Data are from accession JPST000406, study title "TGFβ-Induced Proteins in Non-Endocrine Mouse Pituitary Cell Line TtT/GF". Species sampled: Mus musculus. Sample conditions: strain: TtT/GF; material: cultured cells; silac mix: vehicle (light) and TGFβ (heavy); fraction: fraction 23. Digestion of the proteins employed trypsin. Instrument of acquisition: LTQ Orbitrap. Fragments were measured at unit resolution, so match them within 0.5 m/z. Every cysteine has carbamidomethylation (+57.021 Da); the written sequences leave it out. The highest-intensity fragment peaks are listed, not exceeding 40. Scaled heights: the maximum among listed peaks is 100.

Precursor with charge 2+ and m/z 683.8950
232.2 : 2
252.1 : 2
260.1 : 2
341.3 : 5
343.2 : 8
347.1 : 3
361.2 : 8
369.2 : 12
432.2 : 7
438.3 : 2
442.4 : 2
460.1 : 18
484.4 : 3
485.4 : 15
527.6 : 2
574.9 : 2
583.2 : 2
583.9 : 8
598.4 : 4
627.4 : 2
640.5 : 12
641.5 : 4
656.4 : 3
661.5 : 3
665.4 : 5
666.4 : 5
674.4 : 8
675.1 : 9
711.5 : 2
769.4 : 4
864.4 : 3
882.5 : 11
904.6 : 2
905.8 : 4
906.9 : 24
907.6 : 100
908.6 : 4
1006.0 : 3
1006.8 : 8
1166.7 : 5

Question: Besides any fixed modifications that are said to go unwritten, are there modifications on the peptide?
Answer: Yes - a heavy SILAC label on K12.

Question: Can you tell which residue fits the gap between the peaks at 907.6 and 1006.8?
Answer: For a gap of 99.2, the match is valine (V), with residue mass 99.1.

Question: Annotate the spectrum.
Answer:
* 485.4 = y(4)
* 598.4 = y(5) +I
* 711.5 = y(6) +L
* 907.6 = y(8) +PV
* 1006.8 = y(9) +V
* 1166.7 = y(10) +C
* 583.9 = y(10)(2+)
* 627.4 = y(11)(2+) +S
* 361.2 = b(3) +LSC
* 460.1 = b(4) +V
* 656.4 = b(6) +PV
* 769.4 = b(7) +L
* 882.5 = b(8) +I
* 343.2 = b(3)-H2O
* 442.4 = b(4)-H2O
* 432.2 = a(4)
* 675.1 = precursor-H2O(2+)
* 908.6 = y(8) isotope

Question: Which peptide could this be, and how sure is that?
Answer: LSCVPVLIFANK[+6.0201] (confidence 99%)

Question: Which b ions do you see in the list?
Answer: b3, b4, b6, b7 and b8.

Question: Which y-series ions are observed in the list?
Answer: y4, y5, y6, y8, y9, y10 and y11.